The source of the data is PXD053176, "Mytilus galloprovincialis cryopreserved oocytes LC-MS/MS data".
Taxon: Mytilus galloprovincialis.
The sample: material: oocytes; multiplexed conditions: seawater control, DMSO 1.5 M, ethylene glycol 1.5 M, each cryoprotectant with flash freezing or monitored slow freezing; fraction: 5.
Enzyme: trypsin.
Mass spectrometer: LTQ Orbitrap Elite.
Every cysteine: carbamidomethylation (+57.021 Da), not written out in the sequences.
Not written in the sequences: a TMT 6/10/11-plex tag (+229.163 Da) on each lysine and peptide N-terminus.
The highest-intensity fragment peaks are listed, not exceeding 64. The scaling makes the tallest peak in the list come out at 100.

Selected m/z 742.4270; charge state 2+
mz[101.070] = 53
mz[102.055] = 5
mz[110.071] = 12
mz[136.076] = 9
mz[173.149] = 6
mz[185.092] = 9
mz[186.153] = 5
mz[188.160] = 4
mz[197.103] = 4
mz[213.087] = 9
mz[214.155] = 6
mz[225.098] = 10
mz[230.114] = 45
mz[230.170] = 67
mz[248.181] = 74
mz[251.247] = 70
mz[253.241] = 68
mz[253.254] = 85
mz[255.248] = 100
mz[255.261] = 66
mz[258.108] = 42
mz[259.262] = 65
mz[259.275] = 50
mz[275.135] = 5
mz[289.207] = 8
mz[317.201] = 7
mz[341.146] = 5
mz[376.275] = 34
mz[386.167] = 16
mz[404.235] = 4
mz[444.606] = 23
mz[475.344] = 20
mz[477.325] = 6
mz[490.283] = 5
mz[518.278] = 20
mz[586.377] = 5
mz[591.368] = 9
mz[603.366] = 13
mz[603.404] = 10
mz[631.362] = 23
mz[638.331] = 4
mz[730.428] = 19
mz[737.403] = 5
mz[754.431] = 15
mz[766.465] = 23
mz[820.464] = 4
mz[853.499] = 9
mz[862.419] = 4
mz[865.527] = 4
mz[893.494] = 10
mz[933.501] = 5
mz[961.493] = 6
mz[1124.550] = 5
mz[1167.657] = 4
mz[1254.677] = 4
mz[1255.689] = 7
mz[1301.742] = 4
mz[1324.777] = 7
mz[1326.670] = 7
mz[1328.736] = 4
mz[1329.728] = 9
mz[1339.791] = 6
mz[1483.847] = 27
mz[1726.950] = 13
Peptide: SSNIVYNTK (probable)
Mods: only the fixed ones | Elemental formula: C60[13C]8H112N14[15N]2O20 | Calculated mass: 1482.8448 Da | Mass error: -3.6 ppm | Intensity explained: 23% | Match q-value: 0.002 | From protein: VWFD domain-containing protein (MGAL_10B092382A, A0A8B6HNF8) | Organism: Mytilus galloprovincialis | Residues whose order the peaks leave open: none
Peak identities:
| m/z | ion |
|---|---|
| 376.275 | y_1+ |
| 477.325 | y_2+ |
| 591.368 | y_3+ |
| 754.431 | y_4+ |
| 853.499 | y_5+ |
| 1167.657 | y_8+ |
| 317.201 | b_1+ |
| 404.235 | b_2+ |
| 518.278 | b_3+ |
| 631.362 | b_4+ |
| 730.428 | b_5+ |
| 893.494 | b_6+ |
| 737.403 | y_4-NH3+ |
| 289.207 | a_1+ |
| 490.283 | a_3+ |
| 603.366 | a_4+ |
| 1483.847 | precursor+ |
| 136.076 | imm Y |
| 230.170 | cleaved tag |